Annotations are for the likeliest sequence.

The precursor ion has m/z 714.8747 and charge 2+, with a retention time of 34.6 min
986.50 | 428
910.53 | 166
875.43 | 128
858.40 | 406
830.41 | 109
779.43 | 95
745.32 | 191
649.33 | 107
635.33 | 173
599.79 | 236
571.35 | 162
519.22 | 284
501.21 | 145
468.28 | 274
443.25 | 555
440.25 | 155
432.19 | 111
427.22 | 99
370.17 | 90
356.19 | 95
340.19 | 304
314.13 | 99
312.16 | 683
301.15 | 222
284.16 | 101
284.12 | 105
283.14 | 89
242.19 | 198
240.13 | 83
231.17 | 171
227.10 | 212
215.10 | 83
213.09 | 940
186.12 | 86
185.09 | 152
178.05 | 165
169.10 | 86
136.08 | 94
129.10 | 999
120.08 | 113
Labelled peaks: 231.17 is y2 | 443.25 is y4 | 571.35 is y5 | 910.53 is y8 | 186.12 is b2 | 301.15 is b3 | 432.19 is b4 | 519.22 is b5 | 745.32 is b7 | 858.40 is b8 | 986.50 is b9 | 599.79 is b11 2+ | 649.33 is b12 2+ | 169.10 is b2-NH3 | 283.14 is b3-H2O | 284.12 is b3-NH3 | 501.21 is b5-H2O | 830.41 is a8 | 312.16 is PDV internal | 314.13 is SPE internal | 340.19 is PEL internal | 427.22 is SPEL internal | 440.25 is KPDV internal | 468.28 is PELK internal
Candidate peptides:
* KGDMSPELKPDVL	99%
PTMs: none
Monoisotopic mass: 1427.7330 Da
Share of listed intensity explained: 59%
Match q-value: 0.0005
Observed mass: 1427.735 Da
Cleavage: one end was not made by the enzyme
Order not shown by the fragments: K1-G2, P6-E7, P10-D11

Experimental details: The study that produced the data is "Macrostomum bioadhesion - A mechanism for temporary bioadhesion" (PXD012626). Organism of origin: Macrostomum lignano. Digestion of the proteins employed Lys-N. Note that the data were acquired on Q Exactive with HCD fragmentation.